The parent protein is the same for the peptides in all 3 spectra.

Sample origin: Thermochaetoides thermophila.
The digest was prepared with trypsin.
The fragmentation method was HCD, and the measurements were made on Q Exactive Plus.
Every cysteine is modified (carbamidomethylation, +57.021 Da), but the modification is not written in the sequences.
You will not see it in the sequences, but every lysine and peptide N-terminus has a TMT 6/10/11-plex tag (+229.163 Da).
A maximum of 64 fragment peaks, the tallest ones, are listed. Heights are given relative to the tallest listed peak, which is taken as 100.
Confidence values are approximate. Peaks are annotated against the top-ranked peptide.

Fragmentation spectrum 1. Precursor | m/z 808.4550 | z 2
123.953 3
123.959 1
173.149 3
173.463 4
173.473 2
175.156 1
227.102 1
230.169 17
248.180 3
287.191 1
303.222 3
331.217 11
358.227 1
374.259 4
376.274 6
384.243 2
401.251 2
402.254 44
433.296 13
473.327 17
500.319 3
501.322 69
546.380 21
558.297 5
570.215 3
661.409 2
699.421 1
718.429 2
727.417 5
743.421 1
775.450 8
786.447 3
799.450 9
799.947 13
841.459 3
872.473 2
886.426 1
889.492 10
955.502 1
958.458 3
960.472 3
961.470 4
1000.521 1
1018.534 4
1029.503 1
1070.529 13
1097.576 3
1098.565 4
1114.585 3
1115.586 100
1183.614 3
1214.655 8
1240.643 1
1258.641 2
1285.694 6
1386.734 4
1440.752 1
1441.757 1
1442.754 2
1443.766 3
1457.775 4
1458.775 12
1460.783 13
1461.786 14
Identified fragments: y9 = 1115.586; b3 = 501.322; b2 = 402.254; y3 = 546.380; a3 = 473.327; cleaved tag = 230.169; b9 = 1070.529; precursor-NH3++ = 799.947; y2 = 433.296; b1 = 331.217; y7 = 889.492; precursor-H2O++ = 799.450; y6 = 775.450; y10 = 1214.655; y11 = 1285.694; y1 = 376.274; b5 = 727.417; y9++ = 558.297; y9-NH3 = 1098.565; a2 = 374.259; y8 = 1018.534; int. PENGGD = 570.215; y9-H2O = 1097.576; b10 = 1183.614; a1 = 303.222; b6 = 841.459; y5 = 718.429; b2-H2O = 384.243; y4 = 661.409; y7-NH3 = 872.473; b8 = 955.502; b11 = 1240.643; a5 = 699.421; y8-H2O = 1000.521; int. PE = 227.102
Peptide call: TAVPENGGDIGK, probability 0.99

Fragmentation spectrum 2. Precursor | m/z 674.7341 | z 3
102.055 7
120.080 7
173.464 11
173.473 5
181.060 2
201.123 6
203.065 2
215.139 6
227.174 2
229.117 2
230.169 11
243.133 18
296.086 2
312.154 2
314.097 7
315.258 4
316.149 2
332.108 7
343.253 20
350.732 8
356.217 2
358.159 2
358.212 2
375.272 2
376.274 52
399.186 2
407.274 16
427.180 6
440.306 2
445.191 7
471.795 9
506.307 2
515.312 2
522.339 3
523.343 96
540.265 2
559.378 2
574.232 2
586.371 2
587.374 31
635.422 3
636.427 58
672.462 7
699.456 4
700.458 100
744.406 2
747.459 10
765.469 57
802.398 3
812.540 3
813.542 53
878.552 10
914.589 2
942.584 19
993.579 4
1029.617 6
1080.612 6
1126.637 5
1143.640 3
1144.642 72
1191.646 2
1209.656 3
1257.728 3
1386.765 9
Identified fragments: b4 = 700.458; y2 = 523.343; b8 = 1144.642; y3 = 636.427; y4 = 765.469; b5 = 813.542; y1 = 376.274; b3 = 587.374; b1 = 343.253; b6 = 942.584; int. LE = 243.133; cleaved tag = 230.169; y5 = 878.552; y4-H2O = 747.459; b10 = 1386.765; int. LESD = 445.191; int. ESD = 332.108; Imm-E = 102.055; int. ESD-H2O = 314.097; a4 = 672.462; Imm-F = 120.080; int. LE-CO = 215.139; b7 = 1029.617; y7 = 1080.612; int. DI-CO = 201.123; b8-H2O = 1126.637; y6 = 993.579; a1 = 315.258; y8 = 1209.656; b9 = 1257.728; int. SDI = 316.149; int. LL = 227.174; int. DI = 229.117; a6 = 914.589; a3 = 559.378; int. PFL = 358.212; y8-H2O = 1191.646; int. LLE = 356.217; int. DIE = 358.159; int. SD = 203.065; b2 = 440.306
Peptide call: LPFLLESDIELFK, probability 0.99

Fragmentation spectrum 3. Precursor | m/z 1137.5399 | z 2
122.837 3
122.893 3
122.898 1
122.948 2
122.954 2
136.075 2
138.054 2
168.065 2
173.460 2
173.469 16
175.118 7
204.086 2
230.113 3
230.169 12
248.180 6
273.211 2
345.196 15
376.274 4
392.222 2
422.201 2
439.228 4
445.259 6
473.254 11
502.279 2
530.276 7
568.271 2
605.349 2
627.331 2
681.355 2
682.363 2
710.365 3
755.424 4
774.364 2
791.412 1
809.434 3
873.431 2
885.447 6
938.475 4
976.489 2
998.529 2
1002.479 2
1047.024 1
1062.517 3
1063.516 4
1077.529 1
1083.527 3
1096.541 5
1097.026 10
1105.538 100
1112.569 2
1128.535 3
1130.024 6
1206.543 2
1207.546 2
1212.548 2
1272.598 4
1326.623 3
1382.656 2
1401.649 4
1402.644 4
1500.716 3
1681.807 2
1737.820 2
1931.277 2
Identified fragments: precursor-CH4SO++ = 1105.538; b1 = 345.196; cleaved tag = 230.169; b2 = 473.254; y1 = 175.118; b3 = 530.276; y7 = 885.447; a2 = 445.259; b7-CH4SO = 938.475; y10 = 1272.598; y3 = 439.228; y11 isotope = 1402.644; y11 = 1401.649; b5-CH4SO = 710.365; b6-CH4SO = 809.434; precursor-H2O++ = 1128.535; y12 = 1500.716; y15-CH4SO = 1737.820; y9 = 1112.569; b9-CH4SO = 1212.548; y4 = 568.271; b5 = 774.364; b6 = 873.431; y8 = 998.529; Imm-Y = 136.075; y5 = 681.355; a3 = 502.279; b11-CH4SO = 1382.656; b4 = 627.331; b7 = 1002.479; y3-NH3 = 422.201
Peptide call: DQGPM(ox)VECNIGFIETYR, probability 0.99

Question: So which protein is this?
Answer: Dipeptidyl peptidase 3 (CTHT_0009590, G0S0D1, Chaetomium thermophilum).

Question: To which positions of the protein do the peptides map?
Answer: TAVPENGGDIGK (216-227), DQGPMVECNIGFIETYR (302-318), LPFLLESDIELFK (421-433).

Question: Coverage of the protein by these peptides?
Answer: Of 717 residues, they cover 42 (6%).